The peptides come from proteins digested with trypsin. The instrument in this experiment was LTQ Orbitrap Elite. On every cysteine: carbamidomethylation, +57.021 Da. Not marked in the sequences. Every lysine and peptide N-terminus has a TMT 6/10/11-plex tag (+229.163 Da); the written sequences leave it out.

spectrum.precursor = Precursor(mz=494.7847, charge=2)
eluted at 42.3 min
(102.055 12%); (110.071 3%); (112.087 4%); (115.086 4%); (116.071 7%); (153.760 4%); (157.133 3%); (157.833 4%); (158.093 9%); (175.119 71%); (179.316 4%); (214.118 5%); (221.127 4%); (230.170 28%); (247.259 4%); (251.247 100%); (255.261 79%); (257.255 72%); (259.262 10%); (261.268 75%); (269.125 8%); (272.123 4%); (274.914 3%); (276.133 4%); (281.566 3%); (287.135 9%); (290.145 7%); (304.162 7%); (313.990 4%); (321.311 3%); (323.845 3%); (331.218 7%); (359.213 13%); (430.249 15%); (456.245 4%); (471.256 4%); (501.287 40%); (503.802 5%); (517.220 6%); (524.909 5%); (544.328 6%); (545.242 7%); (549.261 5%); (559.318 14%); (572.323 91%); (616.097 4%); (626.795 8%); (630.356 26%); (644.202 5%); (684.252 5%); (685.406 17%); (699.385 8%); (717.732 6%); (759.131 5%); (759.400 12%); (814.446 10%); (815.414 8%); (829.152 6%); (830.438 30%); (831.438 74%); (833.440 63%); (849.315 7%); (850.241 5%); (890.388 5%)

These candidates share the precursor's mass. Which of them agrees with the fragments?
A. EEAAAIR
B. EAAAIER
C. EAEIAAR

Option B: EAAAIER.

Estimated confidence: 98%
Peaks accounted for: b4 at 572.323, y1 at 175.119, b3 at 501.287, cleaved tag at 230.170, y6 at 630.356, b5 at 685.406, b2 at 430.249, y5 at 559.318, b1 at 359.213, Imm-E at 102.055, b6 at 814.446, y2-NH3 at 287.135, y1-NH3 at 158.093, y2 at 304.162, a1 at 331.218, a4 at 544.328, internal-AAA at 214.118, y4-NH3 at 471.256, Imm-R-NH3 at 112.087